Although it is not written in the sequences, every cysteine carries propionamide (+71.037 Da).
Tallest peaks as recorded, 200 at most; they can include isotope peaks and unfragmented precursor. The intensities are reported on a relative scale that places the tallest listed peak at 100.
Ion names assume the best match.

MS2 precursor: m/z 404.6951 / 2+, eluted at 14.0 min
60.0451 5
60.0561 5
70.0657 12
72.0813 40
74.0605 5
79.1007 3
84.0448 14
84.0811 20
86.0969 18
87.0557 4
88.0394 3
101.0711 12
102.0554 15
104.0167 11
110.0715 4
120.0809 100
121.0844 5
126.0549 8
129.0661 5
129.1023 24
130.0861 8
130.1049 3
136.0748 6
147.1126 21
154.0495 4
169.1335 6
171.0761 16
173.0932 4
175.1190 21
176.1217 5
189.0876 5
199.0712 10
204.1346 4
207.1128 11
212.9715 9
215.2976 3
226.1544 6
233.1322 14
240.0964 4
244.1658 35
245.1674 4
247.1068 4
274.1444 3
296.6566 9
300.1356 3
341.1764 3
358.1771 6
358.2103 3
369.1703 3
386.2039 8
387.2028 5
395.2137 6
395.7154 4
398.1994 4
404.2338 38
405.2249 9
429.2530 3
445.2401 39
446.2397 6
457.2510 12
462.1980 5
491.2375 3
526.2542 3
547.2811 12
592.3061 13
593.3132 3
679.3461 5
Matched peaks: [(60.05, "Imm-S"), (70.07, "Imm-P"), (84.04, "Imm-E-H2O"), (84.08, "Imm-K-NH3"), (87.06, "Imm-N"), (102.06, "a1"), (120.08, "Imm-F"), (121.08, "Imm-F isotope"), (129.10, "y1-H2O"), (130.09, "y1-NH3"), (130.10, "y1-H2O isotope"), (147.11, "y1"), (189.09, "a2"), (199.07, "b2-H2O"), (226.15, "y2-H2O"), (244.17, "y2"), (245.17, "y2 isotope"), (296.66, "y5++"), (341.18, "y3-NH3"), (358.21, "y3"), (445.24, "y4"), (446.24, "y4 isotope"), (592.31, "y5"), (593.31, "y5 isotope"), (679.35, "y6")]
First choice: ESFSNPK (99%)
PTMs: none
Monoisotopic mass: 807.3763 Da
Precursor mass error: -0.8 ppm
Bond coverage: 6 of 6
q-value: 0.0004
Order taken from the database: none

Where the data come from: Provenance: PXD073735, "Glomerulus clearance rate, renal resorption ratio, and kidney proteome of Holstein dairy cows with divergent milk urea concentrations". Species sampled: Bos taurus. Sample details: strain: German Holstein; material: kidney cortex and medulla; medium: total mixed ration, 15% crude protein. Digest: trypsin. Instrument | Q Exactive HF.